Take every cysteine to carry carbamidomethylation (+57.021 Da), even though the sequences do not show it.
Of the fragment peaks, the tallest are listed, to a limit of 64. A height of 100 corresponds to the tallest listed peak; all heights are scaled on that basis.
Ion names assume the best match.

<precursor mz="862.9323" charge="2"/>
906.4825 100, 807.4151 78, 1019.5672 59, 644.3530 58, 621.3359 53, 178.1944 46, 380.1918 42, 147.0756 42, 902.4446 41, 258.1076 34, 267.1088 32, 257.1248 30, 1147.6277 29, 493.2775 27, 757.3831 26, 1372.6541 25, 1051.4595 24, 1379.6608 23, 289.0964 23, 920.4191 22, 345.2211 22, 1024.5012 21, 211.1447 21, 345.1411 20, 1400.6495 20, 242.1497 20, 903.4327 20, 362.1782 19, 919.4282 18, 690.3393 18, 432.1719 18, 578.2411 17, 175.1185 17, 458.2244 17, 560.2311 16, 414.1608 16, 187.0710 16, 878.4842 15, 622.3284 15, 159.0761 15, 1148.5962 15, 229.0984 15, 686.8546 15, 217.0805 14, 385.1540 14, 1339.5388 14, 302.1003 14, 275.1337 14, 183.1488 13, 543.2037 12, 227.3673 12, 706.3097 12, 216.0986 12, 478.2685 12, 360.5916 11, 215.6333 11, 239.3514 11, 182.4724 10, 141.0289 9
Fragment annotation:
ion	m/z
y1	147.0756
internal SQ	216.0986
internal TD	217.0805
internal LQ	242.1497
y2-18	257.1248
y2-17	258.1076
b2	267.1088
y2	275.1337
y3-17	345.1411
b3-18	362.1782
b3	380.1918
internal QTDS	432.1719
internal LQTD	458.2244
b4	493.2775
y5-18	560.2311
y5	578.2411
b5	621.3359
b6	807.4151
a7	878.4842
b7	906.4825
b8	1019.5672
b9	1147.6277
Peptide: HEILQWVLQTDSQQ (confidence 99%)
Formula: C76H117N21O25
Theoretical neutral mass: 1723.8529 Da
Precursor error: -1.7 ppm
Explained intensity: 50%
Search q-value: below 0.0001
Protein: Leucine-rich repeat-containing protein 59 (LRRC59, Q96AG4)
Measured neutral mass: 1723.850 Da
Order taken from the database: H1-E2, T10-S12

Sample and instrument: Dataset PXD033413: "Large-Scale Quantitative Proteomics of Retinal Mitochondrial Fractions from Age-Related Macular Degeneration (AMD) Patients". organism=Homo sapiens. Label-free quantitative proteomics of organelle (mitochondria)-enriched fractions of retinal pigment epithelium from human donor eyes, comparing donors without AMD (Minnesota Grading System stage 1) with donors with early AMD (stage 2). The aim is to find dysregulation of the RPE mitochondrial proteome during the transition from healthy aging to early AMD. Sample conditions: material: retinal pigment epithelium, organelle-enriched fraction; clinical group: early AMD (Minnesota Grading System stage 2). Cleavage enzyme: trypsin. The instrument used was Orbitrap Fusion Lumos.